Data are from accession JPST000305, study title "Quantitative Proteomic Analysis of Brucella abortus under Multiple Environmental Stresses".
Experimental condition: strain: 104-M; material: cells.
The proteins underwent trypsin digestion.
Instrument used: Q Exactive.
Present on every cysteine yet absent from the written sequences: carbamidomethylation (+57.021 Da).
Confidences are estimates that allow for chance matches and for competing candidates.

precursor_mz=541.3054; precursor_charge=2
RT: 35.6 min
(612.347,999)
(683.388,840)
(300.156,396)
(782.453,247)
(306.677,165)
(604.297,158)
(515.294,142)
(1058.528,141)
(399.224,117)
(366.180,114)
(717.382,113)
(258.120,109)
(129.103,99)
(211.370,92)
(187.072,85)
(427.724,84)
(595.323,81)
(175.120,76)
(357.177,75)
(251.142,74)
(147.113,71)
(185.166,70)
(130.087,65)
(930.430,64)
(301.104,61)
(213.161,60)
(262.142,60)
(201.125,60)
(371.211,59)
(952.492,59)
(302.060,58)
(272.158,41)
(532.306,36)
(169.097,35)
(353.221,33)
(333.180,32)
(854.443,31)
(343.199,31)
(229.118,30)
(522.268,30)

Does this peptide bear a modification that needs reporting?
None.

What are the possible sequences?
1) ADLVAPPVSGR (confident)

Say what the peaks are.
169.097 [int. AP] | 175.120 [y1] | 185.166 [int. LV-CO] | 187.072 [b2] | 201.125 [int. DL-CO] | 213.161 [int. LV] | 229.118 [int. DL] | 272.158 [a3] | 300.156 [b3] | 306.677 [y6^2+] | 399.224 [b4] | 515.294 [y5] | 595.323 [y6-NH3] | 612.347 [y6] | 683.388 [y7] | 782.453 [y8]

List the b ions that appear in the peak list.
b2, b3 and b4.

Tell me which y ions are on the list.
y1, y5, y6, y7 and y8.

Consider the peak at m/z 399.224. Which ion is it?
The ion b4 gives the peak at m/z 399.224; it corresponds to the first 4 residues (ADLV), charge 1+.

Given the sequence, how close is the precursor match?
The m/z calculates to 541.3037, so the error is +3.2 ppm.